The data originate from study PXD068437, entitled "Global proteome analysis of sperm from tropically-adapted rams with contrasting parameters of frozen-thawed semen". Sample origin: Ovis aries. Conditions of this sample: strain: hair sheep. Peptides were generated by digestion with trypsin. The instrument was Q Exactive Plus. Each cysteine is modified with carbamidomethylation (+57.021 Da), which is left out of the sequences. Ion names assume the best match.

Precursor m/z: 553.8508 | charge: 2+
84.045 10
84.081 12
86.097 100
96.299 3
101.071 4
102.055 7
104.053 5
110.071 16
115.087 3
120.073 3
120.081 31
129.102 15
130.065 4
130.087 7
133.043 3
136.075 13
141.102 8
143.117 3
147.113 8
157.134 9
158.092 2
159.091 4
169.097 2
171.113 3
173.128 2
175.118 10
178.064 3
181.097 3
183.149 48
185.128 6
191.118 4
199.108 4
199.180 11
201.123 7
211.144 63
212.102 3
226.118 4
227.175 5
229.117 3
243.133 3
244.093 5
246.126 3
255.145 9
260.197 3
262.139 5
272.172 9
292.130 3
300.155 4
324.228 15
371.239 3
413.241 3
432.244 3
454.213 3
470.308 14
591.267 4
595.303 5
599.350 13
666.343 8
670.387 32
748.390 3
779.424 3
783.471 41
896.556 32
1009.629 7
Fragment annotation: {"L/I immonium": 86.10, "b2": 211.14, "a2": 183.15, "y7": 783.47, "y8": 896.56, "y6": 670.39, "b3": 324.23, "y4": 470.31, "y5": 599.35, "int. LI-28": 199.18, "E-18 immonium": 84.05, "y1": 175.12, "y2": 272.17, "int. LA-28": 157.13, "y2-17": 255.15, "E immonium": 102.06, "int. EV-28": 201.12, "int. LA": 185.13, "int. LI": 227.18, "int. AEV": 300.16, "int. LAEV": 413.24, "y3": 371.24, "int. EV": 229.12, "y1-17": 158.09}
Matches:
1) PLILAEVVPR | 0.99
Formula: C52H91N13O13
Calculated mass: 1105.6859 Da
Error: +1.0 ppm
Matched intensity: 67%
Cleavages seen: 8 of 9
Order not shown by the fragments: P1-L2